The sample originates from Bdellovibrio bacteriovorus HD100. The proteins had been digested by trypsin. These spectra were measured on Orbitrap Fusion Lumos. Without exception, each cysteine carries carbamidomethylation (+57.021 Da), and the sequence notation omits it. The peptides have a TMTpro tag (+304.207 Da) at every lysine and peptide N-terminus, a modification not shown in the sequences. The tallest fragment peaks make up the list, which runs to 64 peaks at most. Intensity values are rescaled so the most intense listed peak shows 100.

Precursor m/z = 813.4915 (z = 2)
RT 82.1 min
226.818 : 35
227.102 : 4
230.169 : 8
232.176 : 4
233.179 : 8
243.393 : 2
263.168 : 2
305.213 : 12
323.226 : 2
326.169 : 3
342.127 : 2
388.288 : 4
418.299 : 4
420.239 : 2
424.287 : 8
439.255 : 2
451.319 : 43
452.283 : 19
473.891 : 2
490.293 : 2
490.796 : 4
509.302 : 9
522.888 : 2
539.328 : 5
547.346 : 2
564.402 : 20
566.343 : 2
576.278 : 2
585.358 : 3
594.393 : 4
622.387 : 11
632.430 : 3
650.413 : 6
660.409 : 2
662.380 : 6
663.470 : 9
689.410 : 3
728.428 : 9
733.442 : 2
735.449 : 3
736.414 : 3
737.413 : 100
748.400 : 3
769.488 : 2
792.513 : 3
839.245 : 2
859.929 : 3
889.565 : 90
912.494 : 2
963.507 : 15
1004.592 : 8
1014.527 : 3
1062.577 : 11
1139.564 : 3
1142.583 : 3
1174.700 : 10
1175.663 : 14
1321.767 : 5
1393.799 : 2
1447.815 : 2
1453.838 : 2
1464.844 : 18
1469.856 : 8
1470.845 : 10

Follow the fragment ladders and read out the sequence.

From precursor m/z 813.4915 and charge 2+, the neutral mass comes to 1624.968 Da.

Take water plus a proton (19.018) as the start and read the y series from the C-terminus:
y1 451.319: +432.301 = K(+304.21)
y2 564.402: +113.083 = L/I
y3 663.470: +99.068 = V
y4 792.513: +129.043 = E
y5 889.565: +97.052 = P
y6 1004.592: +115.027 = D
y8 1174.700: +170.108 = a gap that may be A + V, or G + L/I (this step gives no order)
Step from the final y ion to the whole peptide (MH+): 451.28 = F with the terminal +304.21

The b series goes from the N-terminus, and its starting value is a proton (1.007):
b1 452.283: +451.276 = F with the terminal +304.21
b2 509.302: +57.019 = G
b3 622.387: +113.085 = L/I
b4 737.413: +115.026 = D
b6 963.507: +226.094 = a gap that may be E + P (this step gives no order)
b7 1062.577: +99.070 = V
b8 1175.663: +113.086 = L/I
MH+ minus water minus the last b ion: 432.30 = K(+304.21)

Matched peptide: FGLDPEVLK. Calculated mass: 1624.969 Da. The mass differences alone cannot distinguish L from I.

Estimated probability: 99%
Ions assigned:
y1+	451.319
y2+	564.402
y3+	663.470
y4+	792.513
y5+	889.565
y6+	1004.592
y8+	1174.700
b1+	452.283
b2+	509.302
b3+	622.387
b4+	737.413
b6+	963.507
b7+	1062.577
b8+	1175.663
a1+	424.287
a3+	594.393
int(PE)	227.102
int(LDP)	326.169
int(DPE)	342.127
int(PEVL)	439.255
tag ion	305.213